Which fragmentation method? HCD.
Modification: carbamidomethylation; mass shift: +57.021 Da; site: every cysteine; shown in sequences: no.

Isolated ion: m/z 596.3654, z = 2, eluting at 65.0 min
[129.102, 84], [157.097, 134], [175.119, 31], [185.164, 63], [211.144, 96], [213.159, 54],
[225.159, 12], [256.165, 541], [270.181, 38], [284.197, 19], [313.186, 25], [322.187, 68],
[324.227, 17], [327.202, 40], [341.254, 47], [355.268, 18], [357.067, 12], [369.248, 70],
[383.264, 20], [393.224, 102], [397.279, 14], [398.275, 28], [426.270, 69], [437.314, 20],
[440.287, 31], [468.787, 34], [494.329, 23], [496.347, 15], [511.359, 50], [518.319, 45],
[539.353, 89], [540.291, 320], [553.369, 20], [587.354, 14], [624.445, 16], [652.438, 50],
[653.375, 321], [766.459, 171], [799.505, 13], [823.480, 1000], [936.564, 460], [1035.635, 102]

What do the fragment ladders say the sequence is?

Converting the precursor at m/z 596.3654 (2+) to neutral mass gives 1190.716 Da.

Stepping through the y ions from the C-terminus, beginning from water plus a proton (19.018):
y1 175.119: +156.101 = R
y2 322.187: +147.068 = F
y3 393.224: +71.037 = A
y4 540.291: +147.067 = F
y5 653.375: +113.084 = L/I
y6 766.459: +113.084 = L/I
y7 823.480: +57.021 = G
y8 936.564: +113.084 = L/I
y9 1035.635: +99.071 = V
Subtract the last y ion from the whole peptide (MH+): 156.09 = maybe R, or G + V; order not shown

b series | from N-terminus | start H+ (1.007):
b ion 157.097: +156.090 = maybe R, or G + V; order not shown
b ion 256.165: +99.068 = V
b ion 369.248: +113.083 = L/I
b ion 426.270: +57.022 = G
b ion 539.353: +113.083 = L/I
b ion 652.438: +113.085 = L/I
b ion 799.505: +147.067 = F
MH+ - H2O - last b ion: 374.21 = a stretch of undetermined residues

What the steps support is [156.090]VLGLLFAFR; they leave the rest open. I and L are not distinguished.

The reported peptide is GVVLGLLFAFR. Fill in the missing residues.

GV weighs 156.090, for the gap of 156.090.
Its calculated mass is 1190.718 Da, and the precursor gives 1190.716.

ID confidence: 0.99
Annotation: 129.10 (a2); 157.10 (b2); 175.12 (y1); 185.16 (int VL-CO); 213.16 (int VL); 256.17 (b3); 270.18 (int VLG); 284.20 (int LGL); 322.19 (y2); 341.25 (a4); 369.25 (b4); 383.26 (int VLGL); 393.22 (y3); 397.28 (int LGLL); 398.28 (a5); 426.27 (b5); 468.79 (y8²⁺); 511.36 (a6); 518.32 (y9²⁺); 539.35 (b6); 540.29 (y4); 587.35 (precursor-H2O²⁺); 624.45 (a7); 652.44 (b7); 653.38 (y5); 766.46 (y6); 799.51 (b8); 823.48 (y7); 936.56 (y8); 1035.64 (y9)